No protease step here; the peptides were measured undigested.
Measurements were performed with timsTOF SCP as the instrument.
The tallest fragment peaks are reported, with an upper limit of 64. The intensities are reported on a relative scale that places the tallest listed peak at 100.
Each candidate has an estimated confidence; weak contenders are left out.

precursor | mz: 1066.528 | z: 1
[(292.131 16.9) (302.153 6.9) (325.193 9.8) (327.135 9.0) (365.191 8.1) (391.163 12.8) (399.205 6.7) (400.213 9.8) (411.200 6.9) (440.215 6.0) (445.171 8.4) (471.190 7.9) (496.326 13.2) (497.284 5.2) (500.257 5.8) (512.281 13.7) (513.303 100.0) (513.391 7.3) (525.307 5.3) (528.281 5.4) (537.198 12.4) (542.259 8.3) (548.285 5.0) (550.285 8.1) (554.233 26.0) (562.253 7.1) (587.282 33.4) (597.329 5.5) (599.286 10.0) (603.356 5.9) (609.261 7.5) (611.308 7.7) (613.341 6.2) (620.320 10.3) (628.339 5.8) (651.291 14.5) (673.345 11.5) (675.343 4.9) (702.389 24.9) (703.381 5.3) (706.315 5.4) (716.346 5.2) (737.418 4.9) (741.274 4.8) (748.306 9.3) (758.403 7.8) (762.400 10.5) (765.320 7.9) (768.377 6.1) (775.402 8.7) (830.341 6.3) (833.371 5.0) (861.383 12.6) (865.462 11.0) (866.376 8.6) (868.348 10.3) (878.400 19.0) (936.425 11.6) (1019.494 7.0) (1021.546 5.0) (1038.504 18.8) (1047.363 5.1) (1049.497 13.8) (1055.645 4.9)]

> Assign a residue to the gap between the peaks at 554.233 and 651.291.
The distance between the peaks is 97.058, which fits the residue mass of proline (P), 97.053.

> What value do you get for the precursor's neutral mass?
Using (m/z − 1.00728) × 1, the mass is 1065.521 Da.

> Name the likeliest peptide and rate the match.
YQFDPNLGI
Probability: 99%

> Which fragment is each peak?
* 292.13 = b2
* 325.19 = internal PNL
* 327.14 = internal DPN
* 391.16 = internal QFD
* 411.20 = a3
* 440.22 = internal DPNL
* 513.30 = y5
* 537.20 = b4-NH3
* 554.23 = b4
* 611.31 = y6-NH3
* 628.34 = y6
* 651.29 = b5
* 748.31 = b6-NH3
* 758.40 = y7-NH3
* 765.32 = b6
* 775.40 = y7
* 861.38 = b7-NH3
* 878.40 = b7
* 1049.50 = prec-NH3